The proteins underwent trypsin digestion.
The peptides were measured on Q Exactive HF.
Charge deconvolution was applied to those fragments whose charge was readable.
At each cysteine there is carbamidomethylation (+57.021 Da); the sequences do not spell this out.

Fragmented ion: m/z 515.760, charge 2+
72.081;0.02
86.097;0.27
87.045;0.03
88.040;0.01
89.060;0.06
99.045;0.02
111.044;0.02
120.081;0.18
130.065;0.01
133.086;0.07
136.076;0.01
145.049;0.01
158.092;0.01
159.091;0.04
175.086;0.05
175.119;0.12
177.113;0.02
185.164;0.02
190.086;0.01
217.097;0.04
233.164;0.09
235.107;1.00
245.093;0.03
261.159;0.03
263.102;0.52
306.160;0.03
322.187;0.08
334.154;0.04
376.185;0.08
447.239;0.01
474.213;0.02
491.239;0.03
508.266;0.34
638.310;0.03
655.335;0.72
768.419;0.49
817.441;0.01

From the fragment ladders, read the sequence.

The 2+ precursor ion, m/z 515.760, has neutral mass 1029.505 Da.

Take water plus a proton (19.018) as the start and read the y series from the C-terminus:
y1 175.119: +156.101 = R
y2 322.187: +147.068 = F
y3 508.266: +186.079 = W
y4 655.335: +147.069 = F
y5 768.419: +113.084 = L/I
MH+ exceeds the last y ion by 262.09, corresponding to a gap that could be D + F, or M + M

We read the b series from the N-terminus, starting from a proton (1.007):
b2 263.102: +262.095 = a gap that could be D + F, or M + M
b3 376.185: +113.083 = L/I

So far the sequence reads (262.095 Da)LFWFR, with masses in place of the unread parts. L stands for leucine or isoleucine, which have the same mass.

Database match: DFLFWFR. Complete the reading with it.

The gap of 262.095 is DF, calculated 262.095.
Calculated mass 1029.507 Da; observed 1029.505 Da.

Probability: 0.99
Annotated peaks:
175.119 y1+
322.187 y2+
508.266 y3+
655.335 y4+
768.419 y5+
263.102 b2+
376.185 b3+
158.092 y1-NH3+
491.239 y3-NH3+
638.310 y4-NH3+
245.093 b2-H2O+
88.040 a1+
235.107 a2+
233.164 int(FL-CO)
261.159 int(FL)
306.160 int(FW-CO)
334.154 int(FW)
447.239 int(LFW)
86.097 imm L/I
120.081 imm F
159.091 imm W